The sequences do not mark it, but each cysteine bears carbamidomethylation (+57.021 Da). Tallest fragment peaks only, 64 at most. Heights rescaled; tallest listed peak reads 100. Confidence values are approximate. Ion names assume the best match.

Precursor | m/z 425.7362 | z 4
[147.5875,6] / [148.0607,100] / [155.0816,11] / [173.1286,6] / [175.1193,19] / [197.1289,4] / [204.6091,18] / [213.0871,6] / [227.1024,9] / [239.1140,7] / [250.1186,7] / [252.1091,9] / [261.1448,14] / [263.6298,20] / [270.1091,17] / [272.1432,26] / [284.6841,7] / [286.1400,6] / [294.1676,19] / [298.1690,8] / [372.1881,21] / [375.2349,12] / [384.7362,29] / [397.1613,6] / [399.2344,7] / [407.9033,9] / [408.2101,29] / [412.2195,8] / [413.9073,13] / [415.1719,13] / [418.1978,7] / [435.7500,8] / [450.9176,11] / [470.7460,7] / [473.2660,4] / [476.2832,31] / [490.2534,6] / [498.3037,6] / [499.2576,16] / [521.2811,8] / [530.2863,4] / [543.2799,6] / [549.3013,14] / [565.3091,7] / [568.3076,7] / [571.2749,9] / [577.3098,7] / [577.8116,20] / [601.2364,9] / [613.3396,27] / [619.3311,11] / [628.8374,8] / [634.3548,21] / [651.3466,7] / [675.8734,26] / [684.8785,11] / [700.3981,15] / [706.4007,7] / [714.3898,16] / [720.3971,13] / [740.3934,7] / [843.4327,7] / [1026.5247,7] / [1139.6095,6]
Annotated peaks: 148.0607 -> y(1) +E, 261.1448 -> y(2) +L, 372.1881 -> b(4), 700.3981 -> b(7) +KTV, 549.3013 -> b(11)++, 577.8116 -> b(12)++ +G, 634.3548 -> b(13)++ +L, 684.8785 -> b(14)++ +T, 720.3971 -> b(15)++ +A, 675.8734 -> b(14)-H2O++, 270.1091 -> GPD internal, 286.1400 -> DGL internal
Best candidate: KGADKTVKGPDGLTALE [99%]
Modified residues: none
Formula: C73H126N20O26
Precursor error: +0.3 ppm
Explained intensity: 33%
Cleavages seen: 8 of 16
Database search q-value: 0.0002
Protein's organism: Mus musculus
Observed mass: 1698.916 Da
Order not fixed by the main ion series: K1-D4, K5-V7, K8-D11

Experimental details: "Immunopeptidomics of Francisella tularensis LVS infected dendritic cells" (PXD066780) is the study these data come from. The study identifies MHC class II peptides from Francisella tularensis presented by mouse bone marrow-derived dendritic cells infected with the LVS strain or its dsbA deletion mutant, with lipopolysaccharide-stimulated uninfected cells as controls. It also compares the proteomes of in vitro cultured LVS and LVS dsbA mutant bacteria by label-free quantitation. No digest: the peptides were measured without adding a protease. Which instrument? Q Exactive.